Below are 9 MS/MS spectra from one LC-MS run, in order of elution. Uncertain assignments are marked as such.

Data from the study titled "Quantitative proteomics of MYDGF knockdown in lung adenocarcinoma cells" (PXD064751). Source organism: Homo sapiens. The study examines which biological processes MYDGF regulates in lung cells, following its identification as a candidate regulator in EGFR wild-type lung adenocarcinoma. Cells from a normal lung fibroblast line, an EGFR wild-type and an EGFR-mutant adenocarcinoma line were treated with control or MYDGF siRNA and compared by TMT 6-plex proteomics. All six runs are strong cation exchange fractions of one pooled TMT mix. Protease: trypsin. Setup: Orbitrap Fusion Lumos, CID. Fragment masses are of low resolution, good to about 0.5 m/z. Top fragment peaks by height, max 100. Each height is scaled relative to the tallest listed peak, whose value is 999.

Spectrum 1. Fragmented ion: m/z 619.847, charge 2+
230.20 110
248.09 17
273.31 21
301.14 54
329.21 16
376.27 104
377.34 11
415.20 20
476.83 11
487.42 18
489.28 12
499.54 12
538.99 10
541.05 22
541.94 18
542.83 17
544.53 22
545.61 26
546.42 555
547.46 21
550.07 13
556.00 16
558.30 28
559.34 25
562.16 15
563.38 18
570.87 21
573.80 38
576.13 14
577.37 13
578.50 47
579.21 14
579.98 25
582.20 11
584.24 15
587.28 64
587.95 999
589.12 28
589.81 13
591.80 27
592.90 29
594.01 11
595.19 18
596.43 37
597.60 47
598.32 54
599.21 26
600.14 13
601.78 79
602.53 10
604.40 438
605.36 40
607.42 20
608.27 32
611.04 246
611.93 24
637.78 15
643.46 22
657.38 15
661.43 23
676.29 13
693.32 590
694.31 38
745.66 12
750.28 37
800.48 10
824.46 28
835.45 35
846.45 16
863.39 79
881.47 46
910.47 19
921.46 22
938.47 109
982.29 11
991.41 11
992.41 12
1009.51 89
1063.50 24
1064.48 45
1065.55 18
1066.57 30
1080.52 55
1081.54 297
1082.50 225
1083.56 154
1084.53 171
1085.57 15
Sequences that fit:
* [TMT6plex]-ANM[Dioxidation]DGLK[TMT6plex]: highly likely, 90%
PTMs: a TMT 6/10/11-plex tag on the N-terminus, dioxidation on M3 and a TMT 6/10/11-plex tag on K7; Cleavages seen: 6 of 6; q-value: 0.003; From protein: Signal recognition particle 14 kDa protein (SRP14, P37108); Organism: Homo sapiens; Precursor neutral mass: 1237.679 Da
Fragment assignments:
273.31 → a1
301.14 → b1
376.27 → y1
377.34 → y1 isotope
546.42 → y3
547.46 → y3 isotope
611.04 → p-18^2
643.46 → y4-18
661.43 → y4
693.32 → b4
694.31 → b4 isotope
750.28 → b5
824.46 → y5
835.45 → a6
863.39 → b6
921.46 → y6-17
938.47 → y6

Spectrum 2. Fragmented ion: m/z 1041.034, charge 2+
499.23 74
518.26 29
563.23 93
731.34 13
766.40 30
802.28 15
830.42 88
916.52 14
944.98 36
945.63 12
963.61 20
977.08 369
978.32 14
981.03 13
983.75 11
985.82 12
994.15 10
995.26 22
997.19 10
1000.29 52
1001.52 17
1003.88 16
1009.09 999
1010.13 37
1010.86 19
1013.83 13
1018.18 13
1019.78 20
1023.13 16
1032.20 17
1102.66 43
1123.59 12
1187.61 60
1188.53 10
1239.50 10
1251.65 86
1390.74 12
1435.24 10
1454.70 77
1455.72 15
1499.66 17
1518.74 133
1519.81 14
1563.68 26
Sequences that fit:
* [TMT6plex]-AM[Oxidation]DPAVPNM[Dioxidation]MIDAAK[TMT6plex]: less likely, 15%
* [TMT6plex]-AM[Oxidation]DPAVPNMM[Dioxidation]IDAAK[TMT6plex]: less likely, 10%
* none of these: more likely than not, 75%
Too few site-determining ions to place the modification firmly.
Precursor neutral mass: 2080.053 Da
Fragment assignments (best match):
518.26 → y3
563.23 → b3
830.42 → b6
1187.61 → b9-17
1188.53 → b9-17 isotope
1251.65 → y9
1518.74 → y12
1519.81 → y12 isotope
1563.68 → b12

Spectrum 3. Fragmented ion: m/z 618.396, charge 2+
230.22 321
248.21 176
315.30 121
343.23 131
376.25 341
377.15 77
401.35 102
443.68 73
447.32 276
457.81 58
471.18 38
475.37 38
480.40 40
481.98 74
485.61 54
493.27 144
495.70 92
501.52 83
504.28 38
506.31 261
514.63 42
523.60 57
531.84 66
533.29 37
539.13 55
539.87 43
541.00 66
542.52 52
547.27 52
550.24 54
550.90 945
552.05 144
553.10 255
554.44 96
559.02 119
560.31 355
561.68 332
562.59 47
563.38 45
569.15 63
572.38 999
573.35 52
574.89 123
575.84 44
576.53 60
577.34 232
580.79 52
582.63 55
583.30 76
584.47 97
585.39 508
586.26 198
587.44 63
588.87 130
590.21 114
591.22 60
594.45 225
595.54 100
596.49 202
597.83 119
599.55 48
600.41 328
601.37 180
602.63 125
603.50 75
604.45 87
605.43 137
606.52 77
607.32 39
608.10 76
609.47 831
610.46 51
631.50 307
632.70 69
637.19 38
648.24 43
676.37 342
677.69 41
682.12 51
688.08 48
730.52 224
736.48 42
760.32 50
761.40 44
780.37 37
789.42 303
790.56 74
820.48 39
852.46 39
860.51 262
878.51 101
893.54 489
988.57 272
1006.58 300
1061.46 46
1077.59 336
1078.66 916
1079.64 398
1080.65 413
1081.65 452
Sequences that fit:
* [TMT6plex]-LM[Dioxidation]VALAK[TMT6plex]: highly likely, 90%
PTMs: a TMT 6/10/11-plex tag on the N-terminus, dioxidation on M2 and a TMT 6/10/11-plex tag on K7; Cleavages seen: 6 of 6; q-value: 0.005; Precursor neutral mass: 1234.777 Da
Fragment assignments:
315.30 → a1
343.23 → b1
376.25 → y1
377.15 → y1 isotope
447.32 → y2
506.31 → b2
560.31 → y3
577.34 → a3
605.43 → b3
609.47 → p-18^2
631.50 → y4
632.70 → y4 isotope
676.37 → b4
730.52 → y5
789.42 → b5
790.56 → b5 isotope
860.51 → b6
893.54 → y6

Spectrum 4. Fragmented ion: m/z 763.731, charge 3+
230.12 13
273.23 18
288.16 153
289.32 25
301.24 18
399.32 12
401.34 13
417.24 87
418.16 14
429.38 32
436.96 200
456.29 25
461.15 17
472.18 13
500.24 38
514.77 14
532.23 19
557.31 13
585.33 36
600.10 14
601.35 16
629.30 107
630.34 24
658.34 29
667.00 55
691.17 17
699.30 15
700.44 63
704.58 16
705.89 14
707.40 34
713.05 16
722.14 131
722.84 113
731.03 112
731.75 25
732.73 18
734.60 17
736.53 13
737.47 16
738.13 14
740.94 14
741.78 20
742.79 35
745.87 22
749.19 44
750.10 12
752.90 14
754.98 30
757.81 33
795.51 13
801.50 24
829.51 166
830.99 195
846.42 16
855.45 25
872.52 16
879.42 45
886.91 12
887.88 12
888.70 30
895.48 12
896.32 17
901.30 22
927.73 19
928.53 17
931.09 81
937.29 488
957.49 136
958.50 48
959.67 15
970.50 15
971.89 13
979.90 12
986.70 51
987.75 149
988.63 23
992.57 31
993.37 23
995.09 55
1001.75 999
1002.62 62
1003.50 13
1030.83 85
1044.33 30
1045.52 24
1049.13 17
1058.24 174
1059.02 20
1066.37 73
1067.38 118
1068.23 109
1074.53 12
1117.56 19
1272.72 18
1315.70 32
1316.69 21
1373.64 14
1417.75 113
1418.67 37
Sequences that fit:
* [TMT6plex]-AQAEAQ[Deamidated]QPTFDALRDELR: highly likely, 95%
PTMs: a TMT 6/10/11-plex tag on the N-terminus and deamidation on Q6; Cleavages seen: 13 of 17; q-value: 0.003; From protein: Plectin (PLEC, Q15149); Organism: Homo sapiens; Precursor neutral mass: 2288.171 Da
Fragment assignments:
288.16 → y2
417.24 → y3
418.16 → y3 isotope
429.38 → b2
436.96 → y7^2
500.24 → b3
629.30 → b4
630.34 → b4 isotope
667.00 → y11^2
700.44 → b5
722.14 → y12-18^2
731.03 → y12^2
757.81 → p-18^3
829.51 → b6
830.99 → y14^2
855.45 → y7-17
879.42 → b14^2
931.09 → y16^2
937.29 → b15^2
957.49 → b7
958.50 → b7 isotope
987.75 → y8
988.63 → y8 isotope
992.57 → b16-18^2
995.09 → y17^2
1001.75 → b16^2
1058.24 → b17^2
1315.70 → y11-17
1316.69 → y11-17 isotope
1417.75 → b11
1418.67 → b11 isotope

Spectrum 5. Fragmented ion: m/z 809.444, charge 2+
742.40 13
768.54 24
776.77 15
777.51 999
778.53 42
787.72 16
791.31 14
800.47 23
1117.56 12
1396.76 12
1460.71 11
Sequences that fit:
* [TMT6plex]-GTLGGM[Dioxidation]FGM[Oxidation]LK[TMT6plex]: about even, 40%
* none of these: about even, 60%
Precursor neutral mass: 1616.873 Da
Fragment assignments:
800.47 → p-18^2

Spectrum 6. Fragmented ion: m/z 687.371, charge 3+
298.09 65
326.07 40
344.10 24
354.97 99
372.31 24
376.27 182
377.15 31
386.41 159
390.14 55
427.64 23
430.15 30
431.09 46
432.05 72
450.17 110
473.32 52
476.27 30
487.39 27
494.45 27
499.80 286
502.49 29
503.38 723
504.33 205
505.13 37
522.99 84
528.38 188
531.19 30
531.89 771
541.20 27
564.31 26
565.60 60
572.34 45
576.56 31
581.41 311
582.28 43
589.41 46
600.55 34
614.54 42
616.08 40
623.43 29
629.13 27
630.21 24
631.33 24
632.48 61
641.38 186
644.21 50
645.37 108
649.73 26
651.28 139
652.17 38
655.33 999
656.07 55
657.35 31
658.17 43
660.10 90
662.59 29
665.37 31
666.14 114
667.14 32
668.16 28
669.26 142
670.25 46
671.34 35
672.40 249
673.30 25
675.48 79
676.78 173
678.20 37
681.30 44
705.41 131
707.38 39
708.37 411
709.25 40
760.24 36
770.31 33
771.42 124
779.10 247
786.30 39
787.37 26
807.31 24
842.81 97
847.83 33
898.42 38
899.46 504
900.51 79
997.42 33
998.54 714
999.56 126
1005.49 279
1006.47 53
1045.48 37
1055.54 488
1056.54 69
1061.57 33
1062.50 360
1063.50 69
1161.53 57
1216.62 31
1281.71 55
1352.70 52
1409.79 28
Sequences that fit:
* [TMT6plex]-S[Dehydrated]PFEVQVGPEAGM[Oxidation]QK[TMT6plex]: about even, 55%
* [TMT6plex]-SPFE[Dehydrated]VQVGPEAGM[Oxidation]QK[TMT6plex]: less likely, 30%
Too few site-determining ions to place the modification firmly.
From protein: Filamin-B (FLNB, O75369); Organism: Homo sapiens; Precursor neutral mass: 2059.091 Da
Fragment assignments (best match):
354.97 → y4^2
376.27 → y1
377.15 → y1 isotope
386.41 → b5^2
499.80 → b7^2
503.38 → y7^2
504.33 → y2
505.13 → y2 isotope
522.99 → y8-18^2
528.38 → b8^2
531.89 → y8^2
581.41 → y9^2
641.38 → b10^2
645.37 → y10^2
651.28 → y3
652.17 → y3 isotope
672.40 → b4
673.30 → b4 isotope
676.78 → b11^2
705.41 → b12^2
708.37 → y4
709.25 → y4 isotope
771.42 → b5
779.10 → b13^2
842.81 → b14^2
899.46 → b6
900.51 → b6 isotope
998.54 → b7
999.56 → b7 isotope
1005.49 → y7
1006.47 → y7 isotope
1055.54 → b8
1056.54 → b8 isotope
1062.50 → y8
1063.50 → y8 isotope
1161.53 → y9
1281.71 → b10
1352.70 → b11
1409.79 → b12

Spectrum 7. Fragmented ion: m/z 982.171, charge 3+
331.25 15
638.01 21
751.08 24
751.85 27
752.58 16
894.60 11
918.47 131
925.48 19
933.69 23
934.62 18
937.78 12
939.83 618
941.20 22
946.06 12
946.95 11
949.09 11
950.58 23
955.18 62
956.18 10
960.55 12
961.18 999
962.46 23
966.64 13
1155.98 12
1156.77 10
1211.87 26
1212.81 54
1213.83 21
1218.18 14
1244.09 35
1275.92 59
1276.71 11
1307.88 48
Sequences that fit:
* [TMT6plex]-TQLTSM[Dioxidation]LM[Oxidation]MNLESRPVIFEDVGR: less likely, 25%
* [TMT6plex]-TQLTSMLM[Oxidation]M[Dioxidation]NLESRPVIFEDVGR: less likely, 5%
* [TMT6plex]-TQLTSM[Oxidation]LMM[Dioxidation]NLESRPVIFEDVGR: less likely, 5%
* none of these: more likely than not, 65%
Too few site-determining ions to place the modification firmly.
Precursor neutral mass: 2943.491 Da
Fragment assignments (best match):
638.01 → y11^2
955.18 → y16^2
1244.09 → y21^2

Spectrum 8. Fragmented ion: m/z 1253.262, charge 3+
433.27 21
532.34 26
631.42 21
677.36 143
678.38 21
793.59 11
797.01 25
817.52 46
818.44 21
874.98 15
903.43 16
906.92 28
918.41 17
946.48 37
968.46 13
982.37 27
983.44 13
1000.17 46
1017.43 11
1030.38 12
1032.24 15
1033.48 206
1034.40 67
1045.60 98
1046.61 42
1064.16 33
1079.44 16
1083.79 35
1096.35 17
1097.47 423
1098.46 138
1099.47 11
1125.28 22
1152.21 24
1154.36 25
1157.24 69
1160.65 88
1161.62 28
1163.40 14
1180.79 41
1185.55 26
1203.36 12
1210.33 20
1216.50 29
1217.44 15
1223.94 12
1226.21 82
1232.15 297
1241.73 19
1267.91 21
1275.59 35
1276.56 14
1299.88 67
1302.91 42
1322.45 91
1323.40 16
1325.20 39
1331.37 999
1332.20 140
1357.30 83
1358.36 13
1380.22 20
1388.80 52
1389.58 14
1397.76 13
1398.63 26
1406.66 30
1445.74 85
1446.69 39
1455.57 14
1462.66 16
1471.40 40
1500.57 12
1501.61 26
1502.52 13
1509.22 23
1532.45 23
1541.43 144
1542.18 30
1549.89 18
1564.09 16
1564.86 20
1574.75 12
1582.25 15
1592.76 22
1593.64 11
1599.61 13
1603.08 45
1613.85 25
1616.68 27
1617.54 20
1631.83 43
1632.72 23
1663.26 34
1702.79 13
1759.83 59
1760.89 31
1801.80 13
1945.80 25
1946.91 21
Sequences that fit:
* [TMT6plex]-GGAFDGTM[Oxidation]N[Deamidated]GPFGHGYGEGAGEGIDDVEWVVGK[TMT6plex]: highly likely, 95%
PTMs: a TMT 6/10/11-plex tag on the N-terminus, oxidation on M8, deamidation on N9 and a TMT 6/10/11-plex tag on K33; Cleavages seen: 19 of 32; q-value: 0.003; From protein: EH domain-containing protein 1 (EHD1, Q9H4M9); Organism: Homo sapiens; Precursor neutral mass: 3756.764 Da
Fragment assignments:
433.27 → y2
532.34 → y3
631.42 → y4
677.36 → b5
678.38 → b5 isotope
797.01 → b14^2
817.52 → y5
818.44 → y5 isotope
906.92 → b16^2
946.48 → y6
982.37 → b8
983.44 → b8 isotope
1000.17 → b18^2
1045.60 → y7
1046.61 → y7 isotope
1064.16 → b20^2
1097.47 → b9
1098.46 → b9 isotope
1154.36 → b10
1160.65 → y8
1161.62 → y8 isotope
1180.79 → y21^2
1185.55 → b23^2
1275.59 → y9
1276.56 → y9 isotope
1302.91 → y23^2
1322.45 → y24-18^2 or y24-17^2
1331.37 → y24^2
1357.30 → b26^2
1388.80 → y10
1398.63 → b12
1406.66 → b27^2
1445.74 → y11
1446.69 → y11 isotope
1541.43 → y28^2
1592.76 → b14
1593.64 → b14 isotope
1631.83 → y13
1759.83 → y15
1760.89 → y15 isotope

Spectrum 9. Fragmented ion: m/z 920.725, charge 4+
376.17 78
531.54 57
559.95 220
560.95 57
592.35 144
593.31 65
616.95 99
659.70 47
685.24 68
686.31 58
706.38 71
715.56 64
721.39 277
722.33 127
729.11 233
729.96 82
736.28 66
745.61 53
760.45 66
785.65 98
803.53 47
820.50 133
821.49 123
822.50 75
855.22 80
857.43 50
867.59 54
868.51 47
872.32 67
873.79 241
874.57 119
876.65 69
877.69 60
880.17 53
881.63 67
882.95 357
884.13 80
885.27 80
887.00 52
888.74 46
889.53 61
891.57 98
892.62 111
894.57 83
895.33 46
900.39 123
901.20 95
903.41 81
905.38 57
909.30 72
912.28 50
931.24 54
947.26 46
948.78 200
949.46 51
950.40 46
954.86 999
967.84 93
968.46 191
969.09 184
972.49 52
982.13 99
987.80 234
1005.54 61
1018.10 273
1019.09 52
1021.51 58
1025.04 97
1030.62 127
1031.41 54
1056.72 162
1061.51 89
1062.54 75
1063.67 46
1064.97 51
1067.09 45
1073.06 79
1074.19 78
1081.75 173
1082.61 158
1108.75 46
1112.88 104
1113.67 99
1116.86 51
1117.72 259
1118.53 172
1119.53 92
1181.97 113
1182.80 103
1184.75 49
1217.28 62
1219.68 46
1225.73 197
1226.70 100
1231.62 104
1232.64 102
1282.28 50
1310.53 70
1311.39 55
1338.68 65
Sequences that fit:
* [TMT6plex]-SLEM[Oxidation]LELGLSEAQVM[Dioxidation]MALSNHLNAVESEK[TMT6plex]: more likely than not, 75%
* [TMT6plex]-SLEM[Oxidation]LELGLSEAQVMM[Dioxidation]ALSNHLNAVESEK[TMT6plex]: less likely, 15%
* none of these: less likely, 10%
Too few site-determining ions to place the modification firmly.
From protein: Kinesin light chain 1 (KLC1, Q07866); Organism: Homo sapiens; Precursor neutral mass: 3678.871 Da
Fragment assignments (best match):
376.17 → y1
559.95 → y8^2 or b8^2
592.35 → y3
593.31 → y3 isotope
706.38 → b4
721.39 → y4
722.33 → y4 isotope
729.11 → y11^2
785.65 → y12^2
820.50 → y5
873.79 → b14^2 or y22^3
891.57 → y6
954.86 → b15^2 or y24^3
968.46 → y15^2
1005.54 → y7
1061.51 → b7
1062.54 → b7 isotope
1081.75 → y17^2
1112.88 → b18^2
1181.97 → y19^2
1231.62 → b9